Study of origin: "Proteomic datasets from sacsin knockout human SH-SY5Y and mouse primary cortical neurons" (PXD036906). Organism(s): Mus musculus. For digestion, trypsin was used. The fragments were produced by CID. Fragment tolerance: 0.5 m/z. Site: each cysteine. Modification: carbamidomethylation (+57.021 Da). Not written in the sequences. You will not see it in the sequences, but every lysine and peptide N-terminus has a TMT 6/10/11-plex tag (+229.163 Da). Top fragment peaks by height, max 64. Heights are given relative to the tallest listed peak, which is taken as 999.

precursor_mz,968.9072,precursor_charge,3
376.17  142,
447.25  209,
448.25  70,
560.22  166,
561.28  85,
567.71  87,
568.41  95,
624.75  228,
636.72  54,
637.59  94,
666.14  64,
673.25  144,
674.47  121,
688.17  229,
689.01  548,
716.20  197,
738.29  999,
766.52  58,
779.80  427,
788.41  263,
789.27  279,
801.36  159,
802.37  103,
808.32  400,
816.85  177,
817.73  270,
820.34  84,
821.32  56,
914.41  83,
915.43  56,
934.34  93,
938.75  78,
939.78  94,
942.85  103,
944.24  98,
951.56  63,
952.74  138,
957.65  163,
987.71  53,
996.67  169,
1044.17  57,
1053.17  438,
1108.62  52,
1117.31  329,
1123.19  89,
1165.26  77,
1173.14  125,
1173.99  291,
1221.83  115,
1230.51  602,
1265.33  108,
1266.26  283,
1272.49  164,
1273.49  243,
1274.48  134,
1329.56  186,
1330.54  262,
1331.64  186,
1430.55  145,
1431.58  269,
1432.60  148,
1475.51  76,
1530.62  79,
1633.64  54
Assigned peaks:
  738.29 b12²⁺
  1230.51 b10-NH3
  779.80 b13-H2O²⁺ or b13-NH3²⁺
  808.32 b14-H2O²⁺ or b14-NH3²⁺
  1117.31 b9-NH3
  788.41 b13²⁺
  688.17 b11²⁺
  447.25 y2
  716.20 y11²⁺
  1329.56 y10
  816.85 b14²⁺
  560.22 y3
  1272.49 y9
  801.36 y5
  1430.55 y11
  673.25 y4
  376.17 y1
  1173.14 b20²⁺
  1265.33 b22²⁺
  567.71 b9²⁺
  820.34 b6
  914.41 y6
  938.75 b16²⁺
  448.25 y2+i
  821.32 b6+i
  915.43 y6+i
  636.72 y9²⁺
Rank 1: AIVHAVGQELQVTGPFNLQLIAK (almost certain)
Mods: only the fixed ones
Molecular formula: C128[13C]8H224N32[15N]2O35
Bonds covered: 13 of 22
Protein's organism: Mus musculus
Stretches of unproven order: A1-V6, G7-E9, L10-Q11, P15-F16